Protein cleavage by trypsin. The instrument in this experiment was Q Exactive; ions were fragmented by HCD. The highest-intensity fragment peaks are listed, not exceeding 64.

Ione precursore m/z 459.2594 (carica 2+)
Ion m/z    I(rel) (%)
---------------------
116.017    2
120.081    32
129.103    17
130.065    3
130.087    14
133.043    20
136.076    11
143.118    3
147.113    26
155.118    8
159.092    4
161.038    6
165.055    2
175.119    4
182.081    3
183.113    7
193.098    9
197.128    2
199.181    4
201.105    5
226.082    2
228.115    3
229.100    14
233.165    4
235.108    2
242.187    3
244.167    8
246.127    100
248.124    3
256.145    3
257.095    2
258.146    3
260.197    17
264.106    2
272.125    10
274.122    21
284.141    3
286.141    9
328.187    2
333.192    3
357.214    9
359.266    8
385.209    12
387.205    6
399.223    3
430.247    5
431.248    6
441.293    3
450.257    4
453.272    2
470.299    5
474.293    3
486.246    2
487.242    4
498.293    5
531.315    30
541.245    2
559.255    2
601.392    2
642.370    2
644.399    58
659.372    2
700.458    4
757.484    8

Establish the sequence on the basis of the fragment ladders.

For precursor m/z 459.2594 and charge 2+: neutral mass 916.504 Da.

The y-ion series, read from the C-terminus, with a start of 19.018 (water plus a proton):
y1 147.113: +128.095 = K
y2 260.197: +113.084 = L/I
y3 359.266: +99.069 = V
y4 474.293: +115.027 = D
y5 531.315: +57.022 = G
y6 644.399: +113.084 = L/I
y7 757.484: +113.085 = L/I
Interval from the last y ion to the full peptide (MH+): 160.03 = C(+57.02)

b series from the N-terminal end, starting value H+ (1.007):
b2 274.122: +273.115 = a gap consistent with C(+57.02) + L/I, or S + W
b3 387.205: +113.083 = L/I
b5 559.255: +172.050 = a gap consistent with D + G
From the final b ion to the whole peptide (MH+ minus water): 340.25 = unidentified residues

It matches C(cam)LLGDVLK, which is 916.505 Da by calculation. The mass differences alone cannot distinguish L from I.

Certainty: 99%
Peaks accounted for: a2 246.127, y6 644.399, y5 531.315, y1 147.113, b2 274.122, a1 133.043, y1-H2O 129.103, y2 260.197, y1-NH3 130.087, int. LGDV 385.209, int. GDV 272.125, int. LGD 286.141, y7 757.484, y3 359.266, b3 387.205, precursor-H2O++ 450.257, y2-H2O 242.187, int. LLGD 399.223, y4 474.293, b5-H2O 541.245, b5 559.255, int. DVL 328.187